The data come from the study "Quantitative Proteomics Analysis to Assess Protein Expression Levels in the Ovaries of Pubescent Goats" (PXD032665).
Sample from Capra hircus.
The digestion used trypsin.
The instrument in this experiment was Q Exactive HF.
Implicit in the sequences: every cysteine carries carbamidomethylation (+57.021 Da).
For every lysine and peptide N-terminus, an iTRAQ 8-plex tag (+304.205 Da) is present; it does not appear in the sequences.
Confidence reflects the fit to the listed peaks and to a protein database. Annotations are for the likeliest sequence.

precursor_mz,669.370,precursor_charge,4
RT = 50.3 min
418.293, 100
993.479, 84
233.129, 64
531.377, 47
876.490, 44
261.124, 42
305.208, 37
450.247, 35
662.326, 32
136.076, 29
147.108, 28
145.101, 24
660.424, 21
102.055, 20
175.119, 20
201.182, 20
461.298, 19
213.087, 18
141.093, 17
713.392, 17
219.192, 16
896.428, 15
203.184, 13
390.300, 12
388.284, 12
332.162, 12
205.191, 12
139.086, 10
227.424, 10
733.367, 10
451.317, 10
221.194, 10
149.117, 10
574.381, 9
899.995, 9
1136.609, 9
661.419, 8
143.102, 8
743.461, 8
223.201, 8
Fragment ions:
ion	m/z
y1+	175.119
y3+	450.247
y5+	662.326
y6+	733.367
y7+	896.428
y8+	993.479
y9++	713.392
y12++	899.995
b1+	418.293
b2+	531.377
b3+	660.424
b5+	876.490
b7+	1136.609
b4-H2O+	743.461
a1+	390.300
int. DP	213.087
int. PY-CO	233.129
int. PY	261.124
int. PYA	332.162
imm(E)	102.055
imm(Y)	136.076
Candidate sequences:
- LLETDPYLKPYAPDFQR, very high, 99%
Elemental formula: C111[13C]14H192N28[15N]2O34 | Calculated mass: 2673.4628 Da | Explained intensity: 70% | Bonds covered: 12 of 16 | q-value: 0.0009 | Neutral mass: 2673.451 Da | Residues whose order the peaks leave open: T4-D5, P6-Y7, P13-D14, F15-Q16